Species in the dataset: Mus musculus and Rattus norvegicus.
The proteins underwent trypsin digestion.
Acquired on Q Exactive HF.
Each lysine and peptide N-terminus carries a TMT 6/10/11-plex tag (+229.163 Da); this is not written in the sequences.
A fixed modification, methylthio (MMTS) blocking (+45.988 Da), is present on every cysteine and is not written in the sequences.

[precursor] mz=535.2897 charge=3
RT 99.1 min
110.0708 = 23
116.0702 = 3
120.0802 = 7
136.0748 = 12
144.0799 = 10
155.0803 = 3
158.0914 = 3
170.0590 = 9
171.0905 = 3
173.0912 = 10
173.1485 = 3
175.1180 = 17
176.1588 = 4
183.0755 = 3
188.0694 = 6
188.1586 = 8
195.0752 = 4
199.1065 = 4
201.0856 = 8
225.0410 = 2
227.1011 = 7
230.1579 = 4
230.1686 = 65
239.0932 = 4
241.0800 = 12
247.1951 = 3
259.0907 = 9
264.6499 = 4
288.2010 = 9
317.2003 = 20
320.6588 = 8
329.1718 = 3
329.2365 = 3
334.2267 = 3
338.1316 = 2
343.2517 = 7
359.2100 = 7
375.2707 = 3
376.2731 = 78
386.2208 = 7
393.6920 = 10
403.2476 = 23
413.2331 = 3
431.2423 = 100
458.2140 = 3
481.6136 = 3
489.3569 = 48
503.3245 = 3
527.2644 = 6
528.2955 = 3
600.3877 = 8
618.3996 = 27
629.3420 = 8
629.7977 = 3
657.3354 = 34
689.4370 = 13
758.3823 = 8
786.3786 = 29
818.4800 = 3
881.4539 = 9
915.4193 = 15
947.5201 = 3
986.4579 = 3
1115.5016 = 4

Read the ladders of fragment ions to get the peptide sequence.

Precursor m/z 535.2897, charge 3+, neutral mass 1602.847 Da.

Start at 19.018 (water plus a proton) and follow the y series from the C-terminus:
y1 376.2731: +357.2553 = K(+229.16)
y2 489.3569: +113.0838 = L/I
y3 618.3996: +129.0427 = E
y4 689.4370: +71.0374 = A
y5 818.4800: +129.0430 = E
y6 947.5201: +129.0401 = E
Last y ion to MH+: 656.33 = a gap (residues unknown)

b series read N-terminus first; origin at a proton (1.007):
b1 317.2003: +316.1930 = S with the terminal +229.16
b2 431.2423: +114.0420 = N
b3 528.2955: +97.0532 = P
b4 657.3354: +129.0399 = E
b5 786.3786: +129.0432 = E
b6 915.4193: +129.0407 = E
b7 986.4579: +71.0386 = A
b8 1115.5016: +129.0437 = E
From the last b ion to the whole peptide (MH+ - H2O): 470.34 = possibly K(+229.16) + L/I (order not shown)

Record: peptide SNPEEEAELK, matched; mass 1602.851 Da, calculated. Caveat: nothing in these steps tells L from I.

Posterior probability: 99%
Ions assigned:
- internal-EA-CO, 173.0912
- internal-EA-H2O, 183.0755
- internal-PE-CO, 199.1065
- internal-EA, 201.0856
- internal-PE, 227.1011
- whole tag, 230.1686
- internal-EE-H2O, 241.0800
- internal-EE, 259.0907
- b1, 317.2003
- y1, 376.2731
- a2, 403.2476
- b2-H2O, 413.2331
- b2, 431.2423
- y2, 489.3569
- b3, 528.2955
- y3-H2O, 600.3877
- y3, 618.3996
- a4, 629.3420
- b4, 657.3354
- y4, 689.4370
- a5, 758.3823
- b5, 786.3786
- y5, 818.4800
- b6, 915.4193
- y6, 947.5201
- b7, 986.4579
- b8, 1115.5016